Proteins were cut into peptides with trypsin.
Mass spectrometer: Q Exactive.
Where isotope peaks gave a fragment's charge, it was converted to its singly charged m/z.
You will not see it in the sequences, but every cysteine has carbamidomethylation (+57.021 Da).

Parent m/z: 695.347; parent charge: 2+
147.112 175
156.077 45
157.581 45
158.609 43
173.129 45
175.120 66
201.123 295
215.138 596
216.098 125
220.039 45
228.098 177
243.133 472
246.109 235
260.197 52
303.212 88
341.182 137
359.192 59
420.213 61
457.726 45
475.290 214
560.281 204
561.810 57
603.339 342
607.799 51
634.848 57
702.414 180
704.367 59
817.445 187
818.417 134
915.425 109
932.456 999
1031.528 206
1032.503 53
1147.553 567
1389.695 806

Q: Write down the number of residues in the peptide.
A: The peptide has 12 residues.

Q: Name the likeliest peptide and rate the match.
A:
- LETNDDVQSQLK (99%)

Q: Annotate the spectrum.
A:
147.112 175 y(1)
156.077 45 n/a
157.581 45 n/a
158.609 43 n/a
173.129 45 n/a
175.120 66 n/a
201.123 295 n/a
215.138 596 a(2)
216.098 125 int TN
220.039 45 n/a
228.098 177 n/a
243.133 472 b(2)
246.109 235 n/a
260.197 52 y(2)
303.212 88 n/a
341.182 137 n/a
359.192 59 n/a
420.213 61 n/a
457.726 45 y(8)-H2O++
475.290 214 y(4)
560.281 204 n/a
561.810 57 n/a
603.339 342 y(5)
607.799 51 n/a
634.848 57 n/a
702.414 180 y(6)
704.367 59 n/a
817.445 187 y(7)
818.417 134 n/a
915.425 109 y(8)-NH3
932.456 999 y(8)
1031.528 206 n/a
1032.503 53 n/a
1147.553 567 y(10)
1389.695 806 n/a

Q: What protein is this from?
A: Small ribosomal subunit protein eS7 (rps-7, Q23312), residues 30 to 41.

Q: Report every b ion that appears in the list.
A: b2.

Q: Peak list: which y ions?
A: y1, y2, y4, y5, y6, y7, y8 and y10.